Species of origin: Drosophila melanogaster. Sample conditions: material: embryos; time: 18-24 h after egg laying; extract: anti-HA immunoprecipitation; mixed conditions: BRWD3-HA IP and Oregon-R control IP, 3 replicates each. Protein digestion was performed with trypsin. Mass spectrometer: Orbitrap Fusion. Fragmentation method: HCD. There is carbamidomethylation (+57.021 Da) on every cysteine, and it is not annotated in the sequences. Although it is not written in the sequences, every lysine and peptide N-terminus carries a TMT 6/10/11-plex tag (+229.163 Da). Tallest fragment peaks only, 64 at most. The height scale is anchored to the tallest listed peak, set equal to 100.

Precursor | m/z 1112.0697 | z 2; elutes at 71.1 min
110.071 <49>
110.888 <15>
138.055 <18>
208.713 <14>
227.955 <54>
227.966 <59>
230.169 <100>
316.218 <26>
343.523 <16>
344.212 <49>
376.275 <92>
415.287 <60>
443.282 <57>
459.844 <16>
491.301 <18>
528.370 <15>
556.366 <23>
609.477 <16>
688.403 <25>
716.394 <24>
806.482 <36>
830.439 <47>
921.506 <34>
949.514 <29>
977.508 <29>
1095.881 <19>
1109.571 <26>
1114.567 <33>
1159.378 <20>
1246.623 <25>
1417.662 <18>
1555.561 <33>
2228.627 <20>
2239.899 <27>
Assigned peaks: y1 376.275, y2 491.301, y5 806.482, y6 921.506, y8 1109.571, y9 1246.623, b1 344.212, b2 443.282, b3 556.366, b4 716.394, b5 830.439, b6 977.508, b7 1114.567, b10 1417.662, a1 316.218, a2 415.287, a3 528.370, a4 688.403, a6 949.514, imm H 110.071, tag ion 230.169
Sequence: NVLCNFHGMDLTTDK - 0.99
Mods: only the fixed ones
Elemental formula: C90[13C]8H157N23[15N]2O29S2
Backbone bonds with an ion: 11 of 14
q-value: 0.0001
Protein match: Small ribosomal subunit protein eS1 (RpS3A, P55830)
Protein positions: 98-112
Precursor neutral mass: 2222.125 Da